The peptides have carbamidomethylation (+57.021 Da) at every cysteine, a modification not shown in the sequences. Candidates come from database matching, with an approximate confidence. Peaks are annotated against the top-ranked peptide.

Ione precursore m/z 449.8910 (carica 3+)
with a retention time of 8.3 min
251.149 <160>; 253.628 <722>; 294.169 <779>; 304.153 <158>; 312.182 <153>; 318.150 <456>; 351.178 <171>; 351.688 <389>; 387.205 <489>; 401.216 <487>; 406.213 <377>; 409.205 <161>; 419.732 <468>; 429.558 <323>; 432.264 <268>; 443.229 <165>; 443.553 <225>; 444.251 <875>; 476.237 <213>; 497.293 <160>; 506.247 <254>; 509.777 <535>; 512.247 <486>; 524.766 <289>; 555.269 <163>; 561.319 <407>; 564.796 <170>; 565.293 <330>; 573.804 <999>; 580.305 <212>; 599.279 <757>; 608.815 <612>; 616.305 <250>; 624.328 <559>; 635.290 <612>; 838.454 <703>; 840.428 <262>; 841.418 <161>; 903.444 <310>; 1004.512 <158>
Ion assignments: 838.454 = y8; 419.732 = y8^2; 580.305 = y11^2; 387.205 = y11^3; 608.815 = y12^2; 406.213 = y12^3
Interpretation: MGPSHPATHGTVR
Certainty: good
Chemical formula: C56H90N20O17S
Error: -0.1 ppm
Intensity explained: 19%
From protein: NADH-quinone oxidoreductase subunit D (nuoD, Q1D8S7)
Species: Myxococcus xanthus
Order not shown by the fragments: P3-H5, P6-R13

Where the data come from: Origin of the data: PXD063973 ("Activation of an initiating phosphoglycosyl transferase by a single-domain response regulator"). The sample analysed here came from Myxococcus xanthus DK 1622. Protein digestion was performed with trypsin. Spectra were recorded on Orbitrap Exploris 480 using HCD fragmentation.